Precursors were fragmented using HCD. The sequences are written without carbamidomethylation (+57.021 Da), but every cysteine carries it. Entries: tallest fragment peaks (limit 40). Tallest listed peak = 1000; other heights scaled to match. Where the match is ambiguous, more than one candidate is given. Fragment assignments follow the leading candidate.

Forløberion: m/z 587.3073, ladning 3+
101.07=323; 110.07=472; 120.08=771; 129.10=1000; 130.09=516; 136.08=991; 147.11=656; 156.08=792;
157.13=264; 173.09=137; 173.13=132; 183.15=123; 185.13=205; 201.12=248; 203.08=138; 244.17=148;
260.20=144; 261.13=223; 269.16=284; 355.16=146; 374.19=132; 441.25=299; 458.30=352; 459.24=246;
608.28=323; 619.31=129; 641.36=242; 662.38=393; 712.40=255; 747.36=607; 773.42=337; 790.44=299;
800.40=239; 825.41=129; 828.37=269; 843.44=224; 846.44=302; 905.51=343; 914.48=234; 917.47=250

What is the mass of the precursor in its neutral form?
Taking the proton mass 1.00728 off the m/z and then multiplying by 3 gives 1758.900 Da.

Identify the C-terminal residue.
That is histidine (H).

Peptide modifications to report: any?
None to report.

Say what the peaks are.
156.08: y1
269.16: y2
441.25: y4
641.36: y6
712.40: y7
843.44: y8
914.48: y9
619.31: b5
747.36: b6
374.19: b6^2+
846.44: b7
917.47: b8
459.24: b8^2+
157.13: int(AL-CO)
173.09: int(AT)
173.13: int(TV-CO)
185.13: int(AL)
201.12: int(TV)
203.08: int(AM)
355.16: int(PEQ)
101.07: Imm-Q
110.07: Imm-H
136.08: Imm-Y

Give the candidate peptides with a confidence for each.
  KYTPEQVAMATVTALH	near certain, 99%

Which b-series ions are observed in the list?
b5, b6, b7 and b8.

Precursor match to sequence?
Calc. m/z 587.3064, error +1.5 ppm.

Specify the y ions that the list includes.
y1, y2, y4, y6, y7, y8 and y9.